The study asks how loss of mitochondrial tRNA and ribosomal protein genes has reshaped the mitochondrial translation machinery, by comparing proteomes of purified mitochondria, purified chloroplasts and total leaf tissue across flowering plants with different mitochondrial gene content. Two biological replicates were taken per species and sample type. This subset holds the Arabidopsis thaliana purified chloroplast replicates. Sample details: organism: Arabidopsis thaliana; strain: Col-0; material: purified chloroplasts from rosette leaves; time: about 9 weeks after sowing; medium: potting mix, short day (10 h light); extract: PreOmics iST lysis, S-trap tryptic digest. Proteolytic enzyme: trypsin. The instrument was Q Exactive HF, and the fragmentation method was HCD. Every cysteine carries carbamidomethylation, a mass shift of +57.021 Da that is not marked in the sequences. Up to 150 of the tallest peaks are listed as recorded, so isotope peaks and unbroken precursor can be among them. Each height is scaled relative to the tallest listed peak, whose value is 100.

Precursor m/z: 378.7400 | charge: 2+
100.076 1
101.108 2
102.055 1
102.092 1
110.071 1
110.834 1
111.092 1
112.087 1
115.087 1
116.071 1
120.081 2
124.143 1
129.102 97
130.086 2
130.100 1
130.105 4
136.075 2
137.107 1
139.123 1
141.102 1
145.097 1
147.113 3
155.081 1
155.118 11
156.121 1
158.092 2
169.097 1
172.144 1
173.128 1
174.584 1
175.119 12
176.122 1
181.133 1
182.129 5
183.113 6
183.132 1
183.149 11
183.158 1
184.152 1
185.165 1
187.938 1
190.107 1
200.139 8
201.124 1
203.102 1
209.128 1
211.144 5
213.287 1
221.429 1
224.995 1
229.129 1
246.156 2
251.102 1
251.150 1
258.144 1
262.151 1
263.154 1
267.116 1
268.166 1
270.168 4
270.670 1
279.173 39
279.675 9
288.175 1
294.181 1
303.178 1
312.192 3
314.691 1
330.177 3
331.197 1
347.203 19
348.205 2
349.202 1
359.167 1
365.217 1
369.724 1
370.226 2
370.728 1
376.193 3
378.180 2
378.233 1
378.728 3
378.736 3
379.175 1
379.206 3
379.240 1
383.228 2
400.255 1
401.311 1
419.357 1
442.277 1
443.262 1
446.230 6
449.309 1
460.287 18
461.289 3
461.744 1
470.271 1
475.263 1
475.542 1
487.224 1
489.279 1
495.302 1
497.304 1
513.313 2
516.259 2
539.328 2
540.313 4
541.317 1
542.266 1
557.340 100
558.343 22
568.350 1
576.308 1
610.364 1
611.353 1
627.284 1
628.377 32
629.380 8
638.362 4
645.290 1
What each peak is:
m/z 175.119: y1
m/z 246.156: y2
m/z 347.203: y3
m/z 460.287: y4
m/z 557.340: y5
m/z 279.173: y5²⁺
m/z 628.377: y6
m/z 314.691: y6²⁺
m/z 200.139: b2
m/z 158.092: y1-NH3
m/z 229.129: y2-NH3
m/z 330.177: y3-NH3
m/z 442.277: y4-H2O
m/z 443.262: y4-NH3
m/z 539.328: y5-H2O
m/z 540.313: y5-NH3
m/z 270.168: y5-H2O²⁺
m/z 610.364: y6-H2O
m/z 611.353: y6-NH3
m/z 182.129: b2-H2O
m/z 183.113: b2-NH3
m/z 101.108: a1
m/z 172.144: a2
m/z 370.226: p-NH3²⁺
m/z 141.102: AP-CO internal
m/z 169.097: AP internal
m/z 183.149: PL-CO internal
m/z 211.144: PL internal
m/z 294.181: PLT-H2O internal
m/z 312.192: PLT internal
m/z 383.228: APLT internal
m/z 112.087: imm. R-NH3
m/z 176.122: y1 iso1
m/z 183.132: b2-H2O iso1
m/z 184.152: PL-CO internal iso1
m/z 270.670: y5-H2O²⁺ iso1
m/z 279.675: y5²⁺ iso1
m/z 348.205: y3 iso1
m/z 370.728: p-NH3²⁺ iso1
m/z 461.289: y4 iso1
m/z 541.317: y5-NH3 iso1
m/z 558.343: y5 iso1
m/z 629.380: y6 iso1
Proposed sequence: KAPLTAR (firm, 99%)
PTMs: none | Formula: C33H61N11O9 | Residues the ladder does not order: none